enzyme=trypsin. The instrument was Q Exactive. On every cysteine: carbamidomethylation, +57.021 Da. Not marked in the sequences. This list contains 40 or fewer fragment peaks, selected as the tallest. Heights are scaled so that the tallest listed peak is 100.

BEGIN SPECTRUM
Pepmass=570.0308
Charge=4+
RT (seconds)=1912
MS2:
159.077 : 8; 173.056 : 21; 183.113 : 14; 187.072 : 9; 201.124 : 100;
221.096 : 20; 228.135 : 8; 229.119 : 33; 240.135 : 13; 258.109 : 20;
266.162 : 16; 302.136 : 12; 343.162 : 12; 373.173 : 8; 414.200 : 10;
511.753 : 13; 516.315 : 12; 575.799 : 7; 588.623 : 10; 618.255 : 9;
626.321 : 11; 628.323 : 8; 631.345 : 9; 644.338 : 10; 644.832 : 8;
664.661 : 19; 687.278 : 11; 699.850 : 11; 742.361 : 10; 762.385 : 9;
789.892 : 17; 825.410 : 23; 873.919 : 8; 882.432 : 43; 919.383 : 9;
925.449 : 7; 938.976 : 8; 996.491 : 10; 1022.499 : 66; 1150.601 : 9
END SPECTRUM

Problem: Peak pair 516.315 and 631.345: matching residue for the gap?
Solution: Observed 115.030, residue mass 115.027, matched to aspartate (D).

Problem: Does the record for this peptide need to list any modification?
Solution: No, there is none to report.

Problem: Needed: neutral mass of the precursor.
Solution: The value is 2276.094 Da, the product of (m/z − 1.00728) and 4.

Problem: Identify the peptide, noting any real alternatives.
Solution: GDIDLNAYQHKPYMDQQIK (confident)

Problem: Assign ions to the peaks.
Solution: y4 516.315; y5 631.345; y6 762.385; y7 925.449; y8 1022.499; y8(2+) 511.753; y9 1150.601; y9(2+) 575.799; y10(2+) 644.338; y12(2+) 789.892; y13(2+) 825.410; y14(2+) 882.432; y14(3+) 588.623; y15(2+) 938.976; y15(3+) 626.321; y16(2+) 996.491; y16(3+) 664.661; b2 173.056; y11-NH3(2+) 699.850; y14-NH3(2+) 873.919; int. DI-CO 201.124; int. LN 228.135; int. DI 229.119; int. HK 266.162; int. DLN 343.162; int. DLNA 414.200; y10(2+)+i 644.832

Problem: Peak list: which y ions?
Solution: y4, y5, y6, y7, y8, y9, y10, y12, y13, y14, y15 and y16.